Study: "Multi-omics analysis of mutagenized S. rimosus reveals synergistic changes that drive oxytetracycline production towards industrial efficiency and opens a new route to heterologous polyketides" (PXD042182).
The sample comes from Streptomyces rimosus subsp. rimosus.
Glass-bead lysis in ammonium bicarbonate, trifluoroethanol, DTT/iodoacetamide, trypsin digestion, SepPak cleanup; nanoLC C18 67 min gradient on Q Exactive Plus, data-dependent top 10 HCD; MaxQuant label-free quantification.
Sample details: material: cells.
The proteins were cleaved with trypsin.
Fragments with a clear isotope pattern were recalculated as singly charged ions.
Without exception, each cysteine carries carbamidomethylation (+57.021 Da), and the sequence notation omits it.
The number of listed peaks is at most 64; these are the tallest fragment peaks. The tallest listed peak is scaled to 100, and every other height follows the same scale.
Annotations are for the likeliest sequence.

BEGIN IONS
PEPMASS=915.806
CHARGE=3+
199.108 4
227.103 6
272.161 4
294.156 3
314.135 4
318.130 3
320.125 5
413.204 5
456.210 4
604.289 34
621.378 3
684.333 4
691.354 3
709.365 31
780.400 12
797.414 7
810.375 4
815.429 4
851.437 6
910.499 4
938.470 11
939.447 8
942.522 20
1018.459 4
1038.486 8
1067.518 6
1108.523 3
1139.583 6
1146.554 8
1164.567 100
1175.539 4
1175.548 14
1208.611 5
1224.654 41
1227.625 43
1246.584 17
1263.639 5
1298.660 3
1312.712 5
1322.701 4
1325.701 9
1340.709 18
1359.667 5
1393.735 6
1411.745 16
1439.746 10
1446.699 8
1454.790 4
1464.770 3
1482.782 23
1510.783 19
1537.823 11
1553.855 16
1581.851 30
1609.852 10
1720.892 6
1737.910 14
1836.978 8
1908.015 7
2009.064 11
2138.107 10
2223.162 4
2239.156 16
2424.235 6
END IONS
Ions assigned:
- 709.365: y6
- 780.400: y7
- 851.437: y8
- 938.470: y9
- 1067.518: y10
- 1164.567: y11
- 1263.639: y12
- 318.130: b3
- 815.429: b7
- 1227.625: b11
- 1340.709: b12
- 1411.745: b13
- 1482.782: b14
- 1581.851: b15
- 691.354: y6-18
- 1146.554: y11-18
- 413.204: b4-18
- 797.414: b7-18
- 1393.735: b13-18
- 1464.770: b14-18
- 1312.712: a12
- 1454.790: a14
- 1553.855: a15
- 199.108: int PT
- 227.103: int PE
- 314.135: int PES
- 456.210: int PESAA
Best match: TDTLIDRPTVDLAAVPESAAPAEQHK, probability 0.99
PTMs: none
Formula: C118H193N33O42
Calculated mass: 2744.3981 Da
Explained intensity: 52%
Bonds covered: 12 of 25
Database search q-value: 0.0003
Protein's organism: Streptomyces rimosus
Order not fixed by the main ion series: T1-T3, L4-R7, P8-D11, P21-K26